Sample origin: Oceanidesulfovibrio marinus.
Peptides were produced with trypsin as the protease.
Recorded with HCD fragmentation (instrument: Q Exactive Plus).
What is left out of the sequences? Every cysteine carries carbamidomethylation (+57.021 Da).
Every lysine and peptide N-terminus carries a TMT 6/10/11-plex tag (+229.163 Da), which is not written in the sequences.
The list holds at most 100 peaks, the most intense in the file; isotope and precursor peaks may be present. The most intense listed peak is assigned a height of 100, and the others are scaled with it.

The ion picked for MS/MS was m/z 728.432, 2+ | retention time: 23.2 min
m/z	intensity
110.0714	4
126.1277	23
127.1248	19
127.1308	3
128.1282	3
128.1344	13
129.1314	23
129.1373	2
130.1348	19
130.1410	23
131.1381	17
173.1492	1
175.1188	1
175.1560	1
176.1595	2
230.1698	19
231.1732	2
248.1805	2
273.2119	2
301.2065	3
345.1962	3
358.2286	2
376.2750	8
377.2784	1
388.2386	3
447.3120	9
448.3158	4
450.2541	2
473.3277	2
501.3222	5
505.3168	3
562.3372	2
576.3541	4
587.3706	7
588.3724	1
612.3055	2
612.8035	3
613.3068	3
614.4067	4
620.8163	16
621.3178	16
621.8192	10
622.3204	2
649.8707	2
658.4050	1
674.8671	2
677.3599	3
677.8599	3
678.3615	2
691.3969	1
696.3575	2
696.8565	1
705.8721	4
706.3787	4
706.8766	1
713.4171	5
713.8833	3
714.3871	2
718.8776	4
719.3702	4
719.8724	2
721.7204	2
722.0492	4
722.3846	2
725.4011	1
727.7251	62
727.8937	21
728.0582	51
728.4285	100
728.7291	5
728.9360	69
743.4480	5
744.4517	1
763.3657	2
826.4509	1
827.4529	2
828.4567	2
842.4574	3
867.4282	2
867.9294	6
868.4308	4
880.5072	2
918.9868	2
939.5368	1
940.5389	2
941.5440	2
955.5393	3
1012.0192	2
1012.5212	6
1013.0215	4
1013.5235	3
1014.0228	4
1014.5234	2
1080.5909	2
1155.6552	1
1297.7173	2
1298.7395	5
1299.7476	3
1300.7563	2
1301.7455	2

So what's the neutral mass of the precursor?
M = (m/z − 1.00728) × 2 = 1454.849 Da.

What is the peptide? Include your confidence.
ASIIEHAEK (99%)

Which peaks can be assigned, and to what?
H immonium: 110.0714
reporter: 126.1277
reporter: 127.1248
reporter: 127.1308
reporter: 128.1282
reporter: 128.1344
reporter: 129.1314
reporter: 129.1373
reporter: 130.1348
reporter: 130.1410
reporter: 131.1381
cleaved tag: 230.1698
cleaved tag M+1: 231.1732
a1: 273.2119
b1: 301.2065
y1: 376.2750
y1 M+1: 377.2784
b2: 388.2386
a3: 473.3277
b3: 501.3222
y2: 505.3168
y3: 576.3541
b4: 614.4067
y4: 713.4171
p 2+: 728.4285
p 2+ M+1: 728.9360
b5: 743.4480
b5 M+1: 744.4517
y5: 842.4574
b6: 880.5072
y6: 955.5393
b8: 1080.5909
y8: 1155.6552
Likely also present: DVYRPGHADITYDAK, 3+, precursor 727.06. Ions: y2 447.3120, y3 562.3372, y4 725.4011, y5 826.4509, y6 939.5368